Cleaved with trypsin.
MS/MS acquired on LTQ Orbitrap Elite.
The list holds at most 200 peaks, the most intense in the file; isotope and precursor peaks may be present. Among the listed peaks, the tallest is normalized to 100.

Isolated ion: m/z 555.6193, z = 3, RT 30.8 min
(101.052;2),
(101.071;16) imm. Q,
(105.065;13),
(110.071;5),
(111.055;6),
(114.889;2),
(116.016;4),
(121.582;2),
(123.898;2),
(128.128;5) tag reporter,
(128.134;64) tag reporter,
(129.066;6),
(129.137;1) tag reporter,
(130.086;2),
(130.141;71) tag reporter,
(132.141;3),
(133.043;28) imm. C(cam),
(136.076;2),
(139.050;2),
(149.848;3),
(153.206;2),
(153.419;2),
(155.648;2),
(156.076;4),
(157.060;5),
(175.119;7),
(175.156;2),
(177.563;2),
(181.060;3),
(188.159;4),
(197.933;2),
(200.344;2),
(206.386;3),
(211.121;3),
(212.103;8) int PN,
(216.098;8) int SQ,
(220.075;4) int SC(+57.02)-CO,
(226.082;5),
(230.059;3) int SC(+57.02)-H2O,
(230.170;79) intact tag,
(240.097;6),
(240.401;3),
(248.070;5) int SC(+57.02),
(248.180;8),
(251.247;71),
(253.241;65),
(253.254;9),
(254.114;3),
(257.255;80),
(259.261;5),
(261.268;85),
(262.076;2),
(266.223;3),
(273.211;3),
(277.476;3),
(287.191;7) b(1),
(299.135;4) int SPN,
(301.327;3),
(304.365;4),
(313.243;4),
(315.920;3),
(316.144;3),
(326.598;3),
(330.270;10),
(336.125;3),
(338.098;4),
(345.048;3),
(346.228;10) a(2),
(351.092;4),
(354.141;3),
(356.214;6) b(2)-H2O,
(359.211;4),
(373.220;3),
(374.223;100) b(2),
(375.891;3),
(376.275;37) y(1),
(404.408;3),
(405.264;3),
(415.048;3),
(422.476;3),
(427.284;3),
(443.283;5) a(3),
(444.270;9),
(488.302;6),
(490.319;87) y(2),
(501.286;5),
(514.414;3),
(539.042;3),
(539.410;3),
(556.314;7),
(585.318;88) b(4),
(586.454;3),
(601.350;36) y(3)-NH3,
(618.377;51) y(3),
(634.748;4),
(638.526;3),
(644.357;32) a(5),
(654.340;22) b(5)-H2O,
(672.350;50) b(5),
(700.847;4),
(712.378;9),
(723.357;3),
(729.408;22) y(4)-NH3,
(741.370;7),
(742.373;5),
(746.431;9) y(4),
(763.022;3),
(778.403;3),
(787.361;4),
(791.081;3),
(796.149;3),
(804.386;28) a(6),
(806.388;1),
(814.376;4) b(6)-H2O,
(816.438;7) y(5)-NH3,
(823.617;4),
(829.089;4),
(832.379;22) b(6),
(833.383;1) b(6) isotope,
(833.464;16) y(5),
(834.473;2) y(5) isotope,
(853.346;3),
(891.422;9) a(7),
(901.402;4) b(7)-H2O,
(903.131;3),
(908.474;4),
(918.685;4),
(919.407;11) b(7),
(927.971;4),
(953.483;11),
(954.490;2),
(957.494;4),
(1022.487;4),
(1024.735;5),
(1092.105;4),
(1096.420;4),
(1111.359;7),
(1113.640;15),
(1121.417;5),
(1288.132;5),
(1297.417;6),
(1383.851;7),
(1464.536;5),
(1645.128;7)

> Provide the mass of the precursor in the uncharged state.
A neutral mass of 1663.836 Da follows from (m/z − 1.00728) × 3.

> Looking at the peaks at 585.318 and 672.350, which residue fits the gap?
The separation is 87.032, consistent with serine (S) at residue mass 87.032.

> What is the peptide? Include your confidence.
(+229.16)-GSPNSC(+57.02)SQQNK(+229.16)
Posterior probability: 0.99

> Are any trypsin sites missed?
There are none.

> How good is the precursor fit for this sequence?
That is an error of +0.4 ppm, since the calculated m/z is 555.6191.